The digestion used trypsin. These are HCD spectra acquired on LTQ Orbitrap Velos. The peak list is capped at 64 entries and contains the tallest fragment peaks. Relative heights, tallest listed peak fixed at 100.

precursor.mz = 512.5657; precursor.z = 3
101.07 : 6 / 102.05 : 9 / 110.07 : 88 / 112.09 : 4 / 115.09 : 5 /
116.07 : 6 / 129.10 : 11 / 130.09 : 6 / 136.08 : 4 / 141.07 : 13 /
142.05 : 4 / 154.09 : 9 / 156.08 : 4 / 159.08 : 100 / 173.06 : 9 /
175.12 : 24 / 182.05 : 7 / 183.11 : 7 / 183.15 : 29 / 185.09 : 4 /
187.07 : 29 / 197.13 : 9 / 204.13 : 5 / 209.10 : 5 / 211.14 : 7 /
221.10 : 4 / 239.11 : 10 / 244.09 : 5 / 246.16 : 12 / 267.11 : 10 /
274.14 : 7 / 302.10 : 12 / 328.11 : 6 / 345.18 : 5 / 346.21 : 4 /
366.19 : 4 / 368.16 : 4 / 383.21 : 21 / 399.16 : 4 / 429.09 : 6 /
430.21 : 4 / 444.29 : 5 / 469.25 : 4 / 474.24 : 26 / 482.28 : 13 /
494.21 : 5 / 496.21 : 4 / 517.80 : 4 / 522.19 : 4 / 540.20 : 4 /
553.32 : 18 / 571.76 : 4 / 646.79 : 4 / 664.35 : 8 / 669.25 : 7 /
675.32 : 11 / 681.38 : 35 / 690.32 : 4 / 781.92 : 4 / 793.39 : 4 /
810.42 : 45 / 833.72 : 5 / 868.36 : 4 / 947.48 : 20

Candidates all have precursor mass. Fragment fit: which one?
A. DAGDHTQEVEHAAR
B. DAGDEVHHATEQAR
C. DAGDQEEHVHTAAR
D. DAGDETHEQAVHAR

It is D, DAGDETHEQAVHAR. Count the b and y ions that match: 6 for A, 6 for B, 6 for C and 12 for D.

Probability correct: 0.99
Ion assignments: 101.07 Imm-Q, 102.05 Imm-E, 110.07 Imm-H, 112.09 Imm-R-NH3, 159.08 a2, 173.06 int(GD), 175.12 y1, 187.07 b2, 209.10 int(HA), 221.10 int(TH-H2O), 239.11 int(TH), 244.09 b3, 246.16 y2, 267.11 int(HE), 302.10 int(GDE), 366.19 y3-NH3, 368.16 int(ETH), 383.21 y3, 474.24 y8²⁺, 482.28 y4, 553.32 y5, 664.35 y6-NH3, 675.32 y12²⁺, 681.38 y6, 793.39 y7-NH3, 810.42 y7, 947.48 y8